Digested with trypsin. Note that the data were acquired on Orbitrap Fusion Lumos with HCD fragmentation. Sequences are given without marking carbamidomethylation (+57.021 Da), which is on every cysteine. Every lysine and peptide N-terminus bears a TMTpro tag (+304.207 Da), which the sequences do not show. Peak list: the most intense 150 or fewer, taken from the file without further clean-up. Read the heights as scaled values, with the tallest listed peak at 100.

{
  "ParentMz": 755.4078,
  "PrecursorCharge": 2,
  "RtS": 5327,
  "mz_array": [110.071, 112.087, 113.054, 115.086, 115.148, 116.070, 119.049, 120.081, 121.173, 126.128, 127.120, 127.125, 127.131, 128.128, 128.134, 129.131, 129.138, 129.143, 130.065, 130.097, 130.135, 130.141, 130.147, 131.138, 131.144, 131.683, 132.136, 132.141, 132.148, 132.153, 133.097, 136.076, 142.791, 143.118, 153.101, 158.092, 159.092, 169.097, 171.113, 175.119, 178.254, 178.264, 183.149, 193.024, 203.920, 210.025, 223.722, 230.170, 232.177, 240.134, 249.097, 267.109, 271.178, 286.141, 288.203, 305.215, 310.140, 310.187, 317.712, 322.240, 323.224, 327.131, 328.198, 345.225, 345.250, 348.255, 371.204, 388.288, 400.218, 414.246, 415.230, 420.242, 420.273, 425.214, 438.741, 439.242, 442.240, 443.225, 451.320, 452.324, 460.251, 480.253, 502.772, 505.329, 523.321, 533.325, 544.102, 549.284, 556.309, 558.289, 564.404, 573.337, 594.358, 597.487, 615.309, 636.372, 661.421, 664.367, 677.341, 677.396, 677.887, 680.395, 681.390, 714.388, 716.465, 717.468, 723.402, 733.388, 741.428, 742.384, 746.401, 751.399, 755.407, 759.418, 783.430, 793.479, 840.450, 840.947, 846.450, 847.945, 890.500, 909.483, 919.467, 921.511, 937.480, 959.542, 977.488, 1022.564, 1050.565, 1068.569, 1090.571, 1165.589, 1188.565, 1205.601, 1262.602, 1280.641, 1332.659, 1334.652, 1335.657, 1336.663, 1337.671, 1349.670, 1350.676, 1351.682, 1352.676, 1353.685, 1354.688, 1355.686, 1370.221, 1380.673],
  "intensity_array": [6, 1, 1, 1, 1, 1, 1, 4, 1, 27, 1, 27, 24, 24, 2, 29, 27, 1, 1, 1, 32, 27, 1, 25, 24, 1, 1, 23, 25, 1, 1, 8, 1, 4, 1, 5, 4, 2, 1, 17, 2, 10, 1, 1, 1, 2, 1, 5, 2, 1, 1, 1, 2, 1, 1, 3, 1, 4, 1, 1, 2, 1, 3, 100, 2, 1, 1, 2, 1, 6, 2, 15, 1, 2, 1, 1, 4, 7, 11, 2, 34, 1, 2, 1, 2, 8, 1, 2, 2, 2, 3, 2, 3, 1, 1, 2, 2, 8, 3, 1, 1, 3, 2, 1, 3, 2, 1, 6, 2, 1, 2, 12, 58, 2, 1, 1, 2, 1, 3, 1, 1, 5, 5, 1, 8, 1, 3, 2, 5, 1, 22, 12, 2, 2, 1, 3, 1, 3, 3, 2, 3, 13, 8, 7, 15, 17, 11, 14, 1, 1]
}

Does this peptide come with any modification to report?
Yes, this peptide has deamidation on N7.

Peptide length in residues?
Length: 10 residues.

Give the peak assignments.
y1 +R at 175.12, y2 +I at 288.20, y3 +G at 345.23, y4 +N(deam) at 460.25, y5 +I at 573.34, y6 +W at 759.42, y7 +S at 846.45, y8 +M at 977.49, y9 +L at 1090.57, b1 +D at 420.24, b2 +L at 533.33, b3 +M at 664.37, b4 +S at 751.40, b5 +W at 937.48, b6 +I at 1050.57, b7 +N(deam) at 1165.59, y1-NH3 at 158.09, y2-NH3 at 271.18, y3-NH3 at 328.20, y4-H2O at 442.24, y4-NH3 at 443.23, y5-NH3 at 556.31, y6-NH3 at 742.38, b4-H2O at 733.39, b5-H2O at 919.47, a2 at 505.33, a3 at 636.37, a4 at 723.40, a5 at 909.48, a6 at 1022.56, precursor-H2O(2+) at 746.40, precursor(2+) at 755.41, internal GI-CO at 143.12, internal GI at 171.11, internal IN(deam)G at 286.14, R-NH3 immonium at 112.09, W immonium at 159.09, cleaved tag at 305.22, reporter at 126.13, reporter at 127.12, reporter at 127.13, reporter at 127.13, reporter at 128.13, reporter at 128.13, reporter at 129.13, reporter at 129.14, reporter at 129.14, reporter at 130.14, reporter at 130.14, reporter at 130.15, reporter at 131.14, reporter at 131.14, reporter at 132.14, reporter at 132.14, reporter at 132.15, reporter at 132.15

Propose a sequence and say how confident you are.
DLMSWIN(deam)GIR, near certain

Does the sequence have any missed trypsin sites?
Missed sites: 0.